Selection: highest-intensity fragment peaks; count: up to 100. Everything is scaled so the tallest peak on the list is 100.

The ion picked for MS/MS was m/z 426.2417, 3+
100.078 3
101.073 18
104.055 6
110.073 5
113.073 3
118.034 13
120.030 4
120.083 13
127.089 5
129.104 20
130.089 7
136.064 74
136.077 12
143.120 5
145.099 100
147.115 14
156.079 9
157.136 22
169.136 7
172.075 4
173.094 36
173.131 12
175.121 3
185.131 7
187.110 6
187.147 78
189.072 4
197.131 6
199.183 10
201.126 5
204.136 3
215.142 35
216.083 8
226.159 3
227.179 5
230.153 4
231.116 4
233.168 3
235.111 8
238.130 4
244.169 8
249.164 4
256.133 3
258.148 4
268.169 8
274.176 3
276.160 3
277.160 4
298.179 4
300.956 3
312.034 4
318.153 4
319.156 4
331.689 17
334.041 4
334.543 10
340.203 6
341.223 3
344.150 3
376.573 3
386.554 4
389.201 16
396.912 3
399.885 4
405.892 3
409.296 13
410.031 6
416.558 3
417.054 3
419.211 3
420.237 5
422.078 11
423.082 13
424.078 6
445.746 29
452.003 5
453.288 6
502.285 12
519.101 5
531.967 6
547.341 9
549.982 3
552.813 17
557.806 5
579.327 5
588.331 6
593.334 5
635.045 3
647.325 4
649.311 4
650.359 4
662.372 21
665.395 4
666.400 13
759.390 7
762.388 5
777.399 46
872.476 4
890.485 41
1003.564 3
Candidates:
1. TATLLN[+0.9840]DRFPK	99%
Modified residues: deamidation on N6 | Bonds covered: 9 of 10 | From protein: D-alanine--D-alanyl carrier protein ligase (dltA, A0AAW8RBK6) | Precursor neutral mass: 1275.703 Da | Order taken from the database: R8-F9
Labelled peaks:
- y(1) +K, 147.115
- y(2) +P, 244.169
- y(4) +RF, 547.341
- y(4)++, 274.176
- y(5) +D, 662.372
- y(5)++, 331.689
- y(6) +N[+0.9840], 777.399
- y(6)++, 389.201
- y(7) +L, 890.485
- y(7)++, 445.746
- y(8) +L, 1003.564
- y(8)++, 502.285
- y(9)++ +T, 552.813
- y(10)++ +A, 588.331
- b(2) +TA, 173.094
- y(1)-H2O, 129.104
- y(1)-NH3, 130.089
- y(2)-H2O, 226.159
- y(6)-H2O, 759.390
- y(7)-H2O, 872.476
- y(10)-H2O++, 579.327
- b(3)-H2O, 256.133
- a(2), 145.099
- parent-H2O+++, 420.237
- internal LN[+0.9840]D, 344.150
- internal DRF, 419.211
- immonium F, 120.083

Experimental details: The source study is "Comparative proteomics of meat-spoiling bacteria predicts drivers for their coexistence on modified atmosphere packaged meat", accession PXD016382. Sample conditions: material: bacterial cells; medium: meat simulation medium; time: exponential growth phase. Proteolysis: trypsin. Mass spectrometer: Q Exactive HF-X. Fragmentation method: HCD.